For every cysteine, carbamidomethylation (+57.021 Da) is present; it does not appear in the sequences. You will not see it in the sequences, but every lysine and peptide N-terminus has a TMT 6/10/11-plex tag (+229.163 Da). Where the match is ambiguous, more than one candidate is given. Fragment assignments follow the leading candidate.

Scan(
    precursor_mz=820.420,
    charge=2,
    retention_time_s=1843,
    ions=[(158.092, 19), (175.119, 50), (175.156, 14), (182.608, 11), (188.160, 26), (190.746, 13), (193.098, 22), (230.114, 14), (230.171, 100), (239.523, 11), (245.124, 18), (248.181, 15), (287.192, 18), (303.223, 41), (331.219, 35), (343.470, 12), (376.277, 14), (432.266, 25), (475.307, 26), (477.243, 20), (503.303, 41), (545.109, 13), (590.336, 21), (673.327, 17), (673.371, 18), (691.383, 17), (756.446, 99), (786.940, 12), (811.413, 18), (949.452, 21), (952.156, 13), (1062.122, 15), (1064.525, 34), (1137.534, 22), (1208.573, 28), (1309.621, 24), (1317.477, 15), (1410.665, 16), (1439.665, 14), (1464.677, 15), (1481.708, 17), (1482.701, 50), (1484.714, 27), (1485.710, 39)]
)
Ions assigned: 175.119 [y1] | 477.243 [y4] | 949.452 [y8] | 1137.534 [y10] | 1208.573 [y11] | 1309.621 [y12] | 331.219 [b1] | 432.266 [b2] | 503.303 [b3] | 590.336 [b4] | 691.383 [b5] | 1064.525 [b8] | 158.092 [y1-NH3] | 245.124 [y2-NH3] | 673.327 [y6-NH3] | 673.371 [b5-H2O] | 303.223 [a1] | 475.307 [a3] | 811.413 [parent-H2O++] | 230.114 [internal-TQ] | 230.171 [tag ion]
Peptide: TTASTQMNVQSSR
ID confidence: very strong, 99%
Modified residues: only the fixed ones
Chemical formula: C62[13C]4H115N20[15N]O25S
Calculated mass: 1638.8198 Da
Matched intensity: 55%
Bond coverage: 8 of 12
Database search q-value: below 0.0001
Measured neutral mass: 1638.825 Da

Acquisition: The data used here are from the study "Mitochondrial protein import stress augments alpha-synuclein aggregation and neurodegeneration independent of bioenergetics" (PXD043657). The sample was sourced from Mus musculus. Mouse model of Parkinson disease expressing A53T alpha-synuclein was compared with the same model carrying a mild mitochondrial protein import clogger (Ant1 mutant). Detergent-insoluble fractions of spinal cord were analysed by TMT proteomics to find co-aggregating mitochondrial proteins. Recorded for this sample: material: spinal cord, Triton X-100 insoluble fraction; extract: 0.5% Triton X-100 insoluble fraction. The digestion used trypsin. Tandem mass spectra were obtained on Orbitrap Fusion Lumos.